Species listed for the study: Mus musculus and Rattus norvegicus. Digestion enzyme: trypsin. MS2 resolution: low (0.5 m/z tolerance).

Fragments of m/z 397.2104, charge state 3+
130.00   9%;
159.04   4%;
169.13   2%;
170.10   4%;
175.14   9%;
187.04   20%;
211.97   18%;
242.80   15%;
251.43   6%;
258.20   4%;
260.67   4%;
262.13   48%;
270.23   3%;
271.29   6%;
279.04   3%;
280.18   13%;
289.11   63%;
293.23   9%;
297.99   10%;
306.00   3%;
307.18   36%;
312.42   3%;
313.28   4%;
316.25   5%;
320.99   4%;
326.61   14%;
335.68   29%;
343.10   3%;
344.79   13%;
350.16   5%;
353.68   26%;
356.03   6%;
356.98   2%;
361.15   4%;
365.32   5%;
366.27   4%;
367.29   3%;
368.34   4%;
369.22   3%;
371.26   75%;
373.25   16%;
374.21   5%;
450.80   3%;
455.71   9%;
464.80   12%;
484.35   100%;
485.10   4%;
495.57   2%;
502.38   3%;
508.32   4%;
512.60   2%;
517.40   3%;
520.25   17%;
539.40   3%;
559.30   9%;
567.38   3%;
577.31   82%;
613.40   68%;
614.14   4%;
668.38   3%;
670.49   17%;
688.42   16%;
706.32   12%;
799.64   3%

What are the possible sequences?
EKLNQEVSSR (85%) or EKLNQESVSR (5%)

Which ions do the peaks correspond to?
175.14 is y_1; 262.13 is y_2; 577.31 is y_5; 289.11 is y_5++; 258.20 is b_2; 130.00 is b_2++; 371.26 is b_3; 613.40 is b_5; 307.18 is b_5++; 464.80 is b_8++; 508.32 is b_9++; 559.30 is y_5-H2O; 280.18 is y_5-H2O++; 455.71 is b_8-H2O++

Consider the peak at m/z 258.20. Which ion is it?
Peak m/z 258.20 -> b_2: the first 2 residues (EK), charge 1+.

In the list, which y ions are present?
y1, y2 and y5.

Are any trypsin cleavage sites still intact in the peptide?
After K2; 1 in total.

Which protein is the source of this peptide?
Cilium assembly protein DZIP1L (Dzip1l, Q5XIA0, Rattus norvegicus), residues 512 to 521.